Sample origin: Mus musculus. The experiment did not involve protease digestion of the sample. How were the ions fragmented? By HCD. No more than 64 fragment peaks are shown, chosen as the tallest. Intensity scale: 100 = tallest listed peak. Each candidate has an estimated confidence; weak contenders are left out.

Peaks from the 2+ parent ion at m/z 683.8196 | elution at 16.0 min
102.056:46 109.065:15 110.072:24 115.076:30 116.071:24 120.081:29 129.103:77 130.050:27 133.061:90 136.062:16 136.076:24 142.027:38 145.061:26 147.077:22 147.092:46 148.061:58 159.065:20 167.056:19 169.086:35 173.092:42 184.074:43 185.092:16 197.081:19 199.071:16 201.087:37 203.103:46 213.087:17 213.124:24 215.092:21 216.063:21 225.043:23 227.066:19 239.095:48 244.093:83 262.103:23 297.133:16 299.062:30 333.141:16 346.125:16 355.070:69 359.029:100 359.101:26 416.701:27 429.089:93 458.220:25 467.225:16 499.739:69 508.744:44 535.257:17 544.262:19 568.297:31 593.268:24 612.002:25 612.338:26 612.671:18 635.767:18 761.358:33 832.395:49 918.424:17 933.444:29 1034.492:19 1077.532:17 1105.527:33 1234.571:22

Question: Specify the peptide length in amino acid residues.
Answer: Number of residues: 13.

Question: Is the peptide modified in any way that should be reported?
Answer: Negative.

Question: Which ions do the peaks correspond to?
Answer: y1 (133.061), y2-H2O (244.093), b8 (832.395), E immonium (102.056), b10-H2O^2 (508.744), b7 (761.358), b11 (1105.527), b9 (933.444), b8^2 (416.701), b9-H2O^2 (458.220), b5 (593.268), Y immonium (136.076), y2 (262.103), b12 (1234.571), b10 (1034.492), b11-H2O^2 (544.262), a11 (1077.532), b9^2 (467.225), y3 (333.141)

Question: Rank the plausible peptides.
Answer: {"GREYSPAATTAEN": "99%"}

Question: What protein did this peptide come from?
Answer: Sodium/potassium-transporting ATPase subunit alpha-2 (Atp1a2, Q6PIE5), residues 6 to 18.